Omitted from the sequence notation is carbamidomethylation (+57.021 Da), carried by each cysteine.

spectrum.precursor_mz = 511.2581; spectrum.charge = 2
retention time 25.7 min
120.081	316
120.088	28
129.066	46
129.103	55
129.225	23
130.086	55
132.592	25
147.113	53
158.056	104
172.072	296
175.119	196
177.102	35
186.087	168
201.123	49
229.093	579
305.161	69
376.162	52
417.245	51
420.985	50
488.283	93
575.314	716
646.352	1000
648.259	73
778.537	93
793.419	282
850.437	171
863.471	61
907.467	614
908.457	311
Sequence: [+43.0058]-AGGFASALER (prob. 99%)
Modified residues: carbamylation on the N-terminus; Elemental formula: C43H68N14O15; Theoretical neutral mass: 1020.4989 Da; Error: +2.7 ppm; Intensity explained: 77%
Peaks accounted for: immonium F at 120.08, b2 at 172.07, y1 at 175.12, b3 at 229.09, b4 at 376.16, y3 at 417.25, y4 at 488.28, y5 at 575.31, y6 at 646.35, y7 at 793.42, y8 at 850.44, y9 at 907.47

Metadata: Sample: Homo sapiens. Conditions of this sample: run type: fraction series; strain: HEK293; material: cells; fraction: 04. The digestion used trypsin. For these spectra the fragmentation method was HCD.